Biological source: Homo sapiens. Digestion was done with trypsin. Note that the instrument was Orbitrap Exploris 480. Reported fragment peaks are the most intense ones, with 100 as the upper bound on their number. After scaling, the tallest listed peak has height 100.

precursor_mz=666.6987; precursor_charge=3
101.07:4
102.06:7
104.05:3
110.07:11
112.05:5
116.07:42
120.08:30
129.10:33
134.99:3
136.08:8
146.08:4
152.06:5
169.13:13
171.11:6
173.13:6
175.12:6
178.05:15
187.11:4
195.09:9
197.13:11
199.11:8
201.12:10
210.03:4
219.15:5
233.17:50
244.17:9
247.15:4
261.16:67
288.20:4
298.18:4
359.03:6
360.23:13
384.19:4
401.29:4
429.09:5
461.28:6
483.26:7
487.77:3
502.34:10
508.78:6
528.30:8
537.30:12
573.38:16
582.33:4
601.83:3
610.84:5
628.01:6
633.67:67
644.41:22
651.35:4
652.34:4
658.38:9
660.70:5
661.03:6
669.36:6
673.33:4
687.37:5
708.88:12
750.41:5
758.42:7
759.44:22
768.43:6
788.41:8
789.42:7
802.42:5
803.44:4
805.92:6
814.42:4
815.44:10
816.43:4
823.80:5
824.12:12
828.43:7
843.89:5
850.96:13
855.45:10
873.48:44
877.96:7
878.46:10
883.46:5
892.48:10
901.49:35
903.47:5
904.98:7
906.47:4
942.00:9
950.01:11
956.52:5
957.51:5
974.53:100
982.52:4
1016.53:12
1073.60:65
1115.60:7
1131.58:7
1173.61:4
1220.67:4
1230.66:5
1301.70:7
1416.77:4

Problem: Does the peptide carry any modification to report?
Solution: Yes. Modification(s): carbamidomethylation on C13.

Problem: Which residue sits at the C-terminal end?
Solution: Proline, P.

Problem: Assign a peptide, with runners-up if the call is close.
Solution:
- VPTANVSVVDLTC[Carbamidomethyl]RLEKP (99%)

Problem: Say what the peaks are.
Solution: 102.06 (immonium E); 116.07 (y1); 169.13 (a2); 187.11 (y3++); 197.13 (b2); 244.17 (y2); 298.18 (b3); 384.19 (internal PTAN); 483.26 (b5); 508.78 (y8++); 582.33 (b6); 633.67 (y17+++); 651.35 (b7-H2O); 652.34 (b7-NH3); 660.70 (precursor-H2O+++); 661.03 (precursor-NH3+++); 669.36 (b7); 708.88 (y12++); 750.41 (b8-H2O); 758.42 (y13++); 768.43 (b8); 802.42 (y6); 815.44 (y14++); 850.96 (y15++); 877.96 (b16++); 878.46 (b16++ M+1); 892.48 (y16-H2O++); 901.49 (y16++); 903.47 (y7); 942.00 (b17++); 950.01 (y17++); 982.52 (b10); 1131.58 (y9); 1230.66 (y10); 1416.77 (y12)